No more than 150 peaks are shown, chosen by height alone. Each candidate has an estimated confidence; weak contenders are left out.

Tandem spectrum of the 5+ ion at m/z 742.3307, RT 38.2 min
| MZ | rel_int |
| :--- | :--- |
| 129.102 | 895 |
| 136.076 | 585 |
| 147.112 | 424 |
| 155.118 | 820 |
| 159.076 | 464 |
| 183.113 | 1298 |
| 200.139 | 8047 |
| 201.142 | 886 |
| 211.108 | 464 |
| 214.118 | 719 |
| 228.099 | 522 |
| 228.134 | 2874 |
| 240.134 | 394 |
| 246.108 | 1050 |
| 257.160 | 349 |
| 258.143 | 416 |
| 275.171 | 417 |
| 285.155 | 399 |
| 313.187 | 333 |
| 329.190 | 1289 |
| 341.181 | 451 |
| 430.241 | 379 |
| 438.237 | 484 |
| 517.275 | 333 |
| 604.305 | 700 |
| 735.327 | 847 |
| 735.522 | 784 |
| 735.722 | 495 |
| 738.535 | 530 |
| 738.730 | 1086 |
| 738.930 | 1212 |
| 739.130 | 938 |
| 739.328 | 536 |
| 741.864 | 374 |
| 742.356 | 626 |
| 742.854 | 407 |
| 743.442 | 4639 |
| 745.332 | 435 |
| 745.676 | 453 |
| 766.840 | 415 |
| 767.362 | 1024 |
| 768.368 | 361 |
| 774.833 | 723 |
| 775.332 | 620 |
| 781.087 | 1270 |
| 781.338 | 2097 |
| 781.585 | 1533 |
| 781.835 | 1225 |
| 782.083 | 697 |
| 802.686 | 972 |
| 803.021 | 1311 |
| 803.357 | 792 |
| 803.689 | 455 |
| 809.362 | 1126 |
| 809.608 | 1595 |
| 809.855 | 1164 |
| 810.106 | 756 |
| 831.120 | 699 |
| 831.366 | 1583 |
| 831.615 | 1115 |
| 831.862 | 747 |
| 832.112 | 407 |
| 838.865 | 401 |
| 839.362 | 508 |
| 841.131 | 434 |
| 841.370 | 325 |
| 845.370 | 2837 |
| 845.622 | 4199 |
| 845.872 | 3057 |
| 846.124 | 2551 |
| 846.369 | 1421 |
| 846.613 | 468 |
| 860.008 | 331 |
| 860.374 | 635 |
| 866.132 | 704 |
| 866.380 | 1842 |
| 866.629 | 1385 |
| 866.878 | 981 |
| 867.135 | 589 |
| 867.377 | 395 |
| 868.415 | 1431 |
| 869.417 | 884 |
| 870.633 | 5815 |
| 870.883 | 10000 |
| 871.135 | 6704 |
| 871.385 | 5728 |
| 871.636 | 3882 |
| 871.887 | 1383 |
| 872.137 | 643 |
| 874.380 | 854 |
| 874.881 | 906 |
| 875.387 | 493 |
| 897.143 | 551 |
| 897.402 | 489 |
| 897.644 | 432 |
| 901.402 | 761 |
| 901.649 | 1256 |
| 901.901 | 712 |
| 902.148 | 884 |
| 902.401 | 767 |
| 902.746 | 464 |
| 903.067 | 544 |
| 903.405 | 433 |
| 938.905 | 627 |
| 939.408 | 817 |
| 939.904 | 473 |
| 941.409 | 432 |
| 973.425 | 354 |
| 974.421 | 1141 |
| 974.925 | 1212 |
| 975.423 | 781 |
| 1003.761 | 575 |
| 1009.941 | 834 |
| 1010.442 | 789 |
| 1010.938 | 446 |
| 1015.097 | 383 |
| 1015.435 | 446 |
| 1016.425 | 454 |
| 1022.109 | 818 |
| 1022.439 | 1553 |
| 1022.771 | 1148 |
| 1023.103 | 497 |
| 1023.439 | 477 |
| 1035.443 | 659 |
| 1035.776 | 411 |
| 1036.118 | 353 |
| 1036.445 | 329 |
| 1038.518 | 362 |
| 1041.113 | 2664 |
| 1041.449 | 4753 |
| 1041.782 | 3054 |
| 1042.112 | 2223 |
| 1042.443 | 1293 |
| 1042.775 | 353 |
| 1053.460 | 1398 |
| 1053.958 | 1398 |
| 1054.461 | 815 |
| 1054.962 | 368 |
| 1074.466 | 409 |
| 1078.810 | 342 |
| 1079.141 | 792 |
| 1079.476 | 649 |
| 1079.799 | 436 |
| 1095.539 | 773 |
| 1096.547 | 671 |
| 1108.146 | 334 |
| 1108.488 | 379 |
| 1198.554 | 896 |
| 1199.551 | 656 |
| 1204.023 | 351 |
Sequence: NLTGSLGGGEDKGDGDKSAAEAQGMSREEYEEYQK isolated at M+1
Certainty: fairly confident
Could also be: N[Deamidated]LTGSLGGGEDKGDGDKSAAEAQGMSREEYEEYQK - doubtful
A deamidated peptide is hard to tell from a heavier isotope of the unmodified one.
Elemental formula: C151H236N44O63S | Intensity explained: 37% | Protein's organism: Homo sapiens
Fragment assignments (top candidate): 129.102 is y1-H2O, 136.076 is immonium Y, 147.112 is y1, 200.139 is a2, 201.142 is a2 isotope, 211.108 is b2-NH3, 228.099 is internal TGS-H2O, 228.134 is b2, 246.108 is internal TGS, 257.160 is y2-H2O, 258.143 is y2-NH3, 275.171 is y2, 285.155 is internal LGGG, 438.237 is y3, 738.535 is p-H2O^5, 738.730 is p-NH3^5, 738.930 is p-NH3^5 isotope, 739.130 is p-NH3^5 2nd isotope, 739.328 is p-NH3^5 3rd isotope, 745.332 is y19+++, 774.833 is y12++, 775.332 is y12++ isotope, 802.686 is y21+++, 803.021 is y21+++ isotope, 803.357 is y21+++ 2nd isotope, 803.689 is y21+++ 3rd isotope, 838.865 is y13++, 839.362 is y13++ isotope, 841.370 is y6-H2O, 868.415 is b10-H2O, 869.417 is b10-H2O isotope, 874.380 is y14++, 874.881 is y14++ isotope, 875.387 is y14++ 2nd isotope, 938.905 is y15++, 939.408 is y15++ isotope, 939.904 is y15++ 2nd isotope, 974.421 is y16++, 974.925 is y16++ isotope, 975.423 is y16++ 2nd isotope, 1009.941 is y17++, 1010.442 is y17++ isotope, 1010.938 is y17++ 2nd isotope, 1022.109 is y28+++, 1022.439 is y28+++ isotope, 1022.771 is y28+++ 2nd isotope, 1023.103 is y28+++ 3rd isotope, 1041.113 is y29+++, 1041.449 is y29+++ isotope, 1041.782 is y29+++ 2nd isotope, 1042.112 is y29+++ 3rd isotope, 1053.460 is y18++, 1053.958 is y18++ isotope, 1054.461 is y18++ 2nd isotope, 1054.962 is y18++ 3rd isotope, 1078.810 is y30+++, 1079.141 is y30+++ isotope, 1079.476 is y30+++ 2nd isotope

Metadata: The material is from Homo sapiens. The protease used was trypsin. The experiment used HCD for fragmentation.